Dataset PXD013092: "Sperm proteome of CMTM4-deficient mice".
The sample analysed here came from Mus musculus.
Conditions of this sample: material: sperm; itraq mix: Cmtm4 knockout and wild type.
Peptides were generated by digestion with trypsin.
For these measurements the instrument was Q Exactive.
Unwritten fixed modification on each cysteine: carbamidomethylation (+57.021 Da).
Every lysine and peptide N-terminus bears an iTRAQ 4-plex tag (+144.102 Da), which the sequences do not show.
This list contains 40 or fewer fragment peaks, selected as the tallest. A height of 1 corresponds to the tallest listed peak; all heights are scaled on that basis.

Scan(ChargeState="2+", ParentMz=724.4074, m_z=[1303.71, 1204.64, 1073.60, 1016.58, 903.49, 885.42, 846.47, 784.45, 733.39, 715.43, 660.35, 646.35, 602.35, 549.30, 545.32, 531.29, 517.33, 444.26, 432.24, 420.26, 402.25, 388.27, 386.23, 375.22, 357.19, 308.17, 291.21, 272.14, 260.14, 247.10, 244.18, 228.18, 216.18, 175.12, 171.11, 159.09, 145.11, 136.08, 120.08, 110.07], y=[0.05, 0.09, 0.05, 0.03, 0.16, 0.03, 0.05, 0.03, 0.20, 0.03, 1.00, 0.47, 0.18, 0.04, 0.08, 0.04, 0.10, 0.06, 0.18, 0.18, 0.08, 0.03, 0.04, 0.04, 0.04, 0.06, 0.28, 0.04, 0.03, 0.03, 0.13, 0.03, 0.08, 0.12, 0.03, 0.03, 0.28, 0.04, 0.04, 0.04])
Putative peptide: VMGLGLSPEEK (confidence 0.99)
Mods: only the fixed ones | Molecular formula: C58[13C]6H110N14[15N]2O19S | Mass error: +0.5 ppm | Intensity explained: 62% | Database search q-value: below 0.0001 | Organism: Mus musculus | Measured neutral mass: 1446.800 Da
Peak identities: 145.11 whole tag | 171.11 internal GL | 216.18 a1 | 244.18 b1 | 291.21 y1 | 375.22 b2 | 402.25 y2-H2O | 420.26 y2 | 432.24 b3 | 517.33 a4 | 531.29 y3-H2O | 545.32 b4 | 549.30 y3 | 602.35 b5 | 646.35 y4 | 715.43 b6 | 733.39 y5 | 784.45 b7-H2O | 846.47 y6 | 903.49 y7 | 1016.58 y8 | 1073.60 y9 | 1204.64 y10